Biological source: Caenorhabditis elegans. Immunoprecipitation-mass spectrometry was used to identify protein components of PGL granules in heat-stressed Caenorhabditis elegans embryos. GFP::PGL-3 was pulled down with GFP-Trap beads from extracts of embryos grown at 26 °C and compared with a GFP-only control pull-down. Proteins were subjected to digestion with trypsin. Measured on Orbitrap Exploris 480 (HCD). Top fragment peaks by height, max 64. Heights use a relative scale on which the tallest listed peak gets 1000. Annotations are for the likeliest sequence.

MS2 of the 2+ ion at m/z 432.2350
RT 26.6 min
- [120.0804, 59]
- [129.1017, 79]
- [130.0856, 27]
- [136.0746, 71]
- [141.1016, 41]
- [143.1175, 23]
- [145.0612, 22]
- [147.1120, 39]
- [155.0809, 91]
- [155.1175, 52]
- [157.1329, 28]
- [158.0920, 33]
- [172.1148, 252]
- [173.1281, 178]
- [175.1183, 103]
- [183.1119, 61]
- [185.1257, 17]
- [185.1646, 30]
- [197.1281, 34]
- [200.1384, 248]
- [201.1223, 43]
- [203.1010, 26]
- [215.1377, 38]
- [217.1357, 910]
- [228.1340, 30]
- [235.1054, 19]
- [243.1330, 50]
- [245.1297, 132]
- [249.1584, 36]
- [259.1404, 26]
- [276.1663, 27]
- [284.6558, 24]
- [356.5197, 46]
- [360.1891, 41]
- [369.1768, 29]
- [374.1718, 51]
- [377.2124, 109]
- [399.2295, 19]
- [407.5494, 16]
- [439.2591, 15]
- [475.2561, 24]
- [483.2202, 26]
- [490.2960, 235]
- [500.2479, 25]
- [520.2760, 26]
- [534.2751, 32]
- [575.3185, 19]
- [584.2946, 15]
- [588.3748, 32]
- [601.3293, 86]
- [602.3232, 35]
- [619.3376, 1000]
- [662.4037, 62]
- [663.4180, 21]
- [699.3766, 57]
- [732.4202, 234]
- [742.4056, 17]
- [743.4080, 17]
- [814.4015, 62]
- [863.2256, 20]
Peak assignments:
y1 +R: 175.1183
y2 +T: 276.1663
y3 +T: 377.2124
y4 +I: 490.2960
y5 +E: 619.3376
y6 +I: 732.4202
b2 +MI: 245.1297
b3 +E: 374.1718
y1-NH3: 158.0920
y2-NH3: 259.1404
y3-NH3: 360.1891
y5-H2O: 601.3293
a2: 217.1357
internal-IT-H2O: 197.1281
internal-TT: 203.1010
internal-IT: 215.1377
internal-IE: 243.1330
Leading candidate: MIEITTR - 0.99
Mods: none
Monoisotopic mass: 862.4582 Da
Precursor error: -3.2 ppm
Explained intensity: 60%
Source protein: Carboxylesterase type B domain-containing protein (cest-25, Q9BL43)
Location: 474-480
Organism: Caenorhabditis elegans
Stretches of unproven order: none